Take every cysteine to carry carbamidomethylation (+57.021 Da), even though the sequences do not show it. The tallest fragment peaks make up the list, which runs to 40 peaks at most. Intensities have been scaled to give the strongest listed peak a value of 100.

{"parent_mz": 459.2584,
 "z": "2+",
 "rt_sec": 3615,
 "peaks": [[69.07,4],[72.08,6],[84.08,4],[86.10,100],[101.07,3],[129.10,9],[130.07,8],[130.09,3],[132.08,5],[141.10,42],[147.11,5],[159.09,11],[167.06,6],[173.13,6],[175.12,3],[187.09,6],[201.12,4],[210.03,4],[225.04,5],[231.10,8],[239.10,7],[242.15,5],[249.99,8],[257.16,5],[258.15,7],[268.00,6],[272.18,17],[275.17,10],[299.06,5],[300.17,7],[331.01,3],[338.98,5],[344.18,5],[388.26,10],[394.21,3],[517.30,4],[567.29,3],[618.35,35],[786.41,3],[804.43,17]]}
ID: IWTELQK (prob. 99%)
PTMs: none
Calculated mass: 916.5018 Da
Precursor mass error: +0.5 ppm
Share of listed intensity explained: 67%
Bonds covered: 6 of 6
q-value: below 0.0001
Neutral mass: 916.502 Da
Stretches of unproven order: none
Interpreted peaks: 147.11 y1; 275.17 y2; 388.26 y3; 517.30 y4; 618.35 y5; 804.43 y6; 300.17 b2; 129.10 y1-H2O; 130.09 y1-NH3; 257.16 y2-H2O; 258.15 y2-NH3; 786.41 y6-H2O; 394.21 y6-NH3²⁺; 272.18 a2; 231.10 int(TE); 242.15 int(LQ); 344.18 int(TEL); 84.08 immonium K-NH3; 86.10 immonium L/I; 101.07 immonium Q; 159.09 immonium W

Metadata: The protease used was trypsin. Source instrument: Q Exactive.